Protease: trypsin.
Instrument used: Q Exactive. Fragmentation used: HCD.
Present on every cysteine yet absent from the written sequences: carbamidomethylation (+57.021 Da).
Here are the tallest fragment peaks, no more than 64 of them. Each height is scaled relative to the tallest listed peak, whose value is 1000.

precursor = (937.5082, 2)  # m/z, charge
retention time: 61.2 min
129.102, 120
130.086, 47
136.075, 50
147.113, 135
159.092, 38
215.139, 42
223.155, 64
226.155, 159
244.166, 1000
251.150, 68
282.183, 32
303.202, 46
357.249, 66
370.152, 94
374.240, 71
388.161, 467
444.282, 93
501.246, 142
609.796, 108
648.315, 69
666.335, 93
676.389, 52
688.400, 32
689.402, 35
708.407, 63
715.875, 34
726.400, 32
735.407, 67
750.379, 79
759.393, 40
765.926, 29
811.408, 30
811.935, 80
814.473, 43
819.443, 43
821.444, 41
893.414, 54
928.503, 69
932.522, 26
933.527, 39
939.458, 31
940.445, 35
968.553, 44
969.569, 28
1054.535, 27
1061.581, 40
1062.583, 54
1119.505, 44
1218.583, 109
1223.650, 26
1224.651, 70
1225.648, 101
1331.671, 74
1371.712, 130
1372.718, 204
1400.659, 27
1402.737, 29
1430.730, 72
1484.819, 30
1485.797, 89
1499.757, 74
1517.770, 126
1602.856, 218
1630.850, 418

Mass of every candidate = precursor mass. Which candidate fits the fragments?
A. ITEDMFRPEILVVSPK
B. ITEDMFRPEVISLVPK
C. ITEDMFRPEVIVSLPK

ITEDMFRPEVIVSLPK, option C. Count the b and y ions that match: 8 for A, 12 for B and 18 for C.

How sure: secure, 99%
Fragment ions: 147.11 [y1] | 244.17 [y2] | 357.25 [y3] | 444.28 [y4] | 708.41 [y12^2] | 765.93 [y13^2] | 215.14 [b2] | 893.41 [b7] | 1119.51 [b9] | 1218.58 [b10] | 609.80 [b10^2] | 1331.67 [b11] | 666.34 [b11^2] | 1430.73 [b12] | 715.88 [b12^2] | 1517.77 [b13] | 759.39 [b13^2] | 1630.85 [b14] | 129.10 [y1-18] | 130.09 [y1-17] | 226.16 [y2-18] | 821.44 [y14-18^2] | 1499.76 [b13-18] | 750.38 [b13-18^2] | 1402.74 [a12] | 1602.86 [a14] | 928.50 [p-18^2]
Probable co-eluting peptide: SYHIFYQIMSGAVAGVK/2 at m/z 935.98, with 303.20 [y3] | 374.24 [y4] | 388.16 [b3] | 501.25 [b4] | 648.32 [b5] | 688.40 [y8] | 819.44 [y9] | 932.52 [y10] | 1223.65 [y12]